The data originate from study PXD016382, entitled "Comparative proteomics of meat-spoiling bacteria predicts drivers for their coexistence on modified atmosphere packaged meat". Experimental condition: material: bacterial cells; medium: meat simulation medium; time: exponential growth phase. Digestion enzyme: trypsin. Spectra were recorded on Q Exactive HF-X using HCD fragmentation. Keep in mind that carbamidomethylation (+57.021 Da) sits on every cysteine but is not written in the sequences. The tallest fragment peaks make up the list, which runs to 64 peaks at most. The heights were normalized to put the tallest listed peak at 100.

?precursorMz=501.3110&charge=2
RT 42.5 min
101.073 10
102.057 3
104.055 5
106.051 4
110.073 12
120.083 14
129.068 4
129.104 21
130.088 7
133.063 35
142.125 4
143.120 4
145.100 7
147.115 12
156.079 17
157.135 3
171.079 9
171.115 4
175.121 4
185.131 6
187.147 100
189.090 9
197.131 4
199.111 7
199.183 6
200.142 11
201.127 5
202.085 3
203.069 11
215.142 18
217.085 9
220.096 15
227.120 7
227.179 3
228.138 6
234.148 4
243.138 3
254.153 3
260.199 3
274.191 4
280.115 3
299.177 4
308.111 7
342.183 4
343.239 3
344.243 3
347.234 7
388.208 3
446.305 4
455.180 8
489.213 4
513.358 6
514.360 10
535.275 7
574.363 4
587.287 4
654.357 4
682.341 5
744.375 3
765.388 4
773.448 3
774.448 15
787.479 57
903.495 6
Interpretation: TIGGVQVSLK
Confidence in the match: 0.99
Competing matches: n/a
PTMs: none; Chemical formula: C44H80N12O14; Calculated monoisotopic mass: 1000.5917 Da; Backbone bonds with an ion: 6 of 9; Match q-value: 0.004; Organism: Brochothrix thermosphacta; Precursor neutral mass: 1000.607 Da; Specificity: one end was not made by the enzyme; Residues the ladder does not order: T1-I2, G3-V5
Identified fragments: 101.073 (immonium Q), 129.104 (y1-H2O), 130.088 (y1-NH3), 147.115 (y1), 187.147 (a2), 197.131 (b2-H2O), 215.142 (b2), 228.138 (internal-IGG), 254.153 (b3-H2O), 260.199 (y2), 342.183 (internal-GGVQ), 347.234 (y3), 446.305 (y4), 574.363 (y5), 787.479 (y8)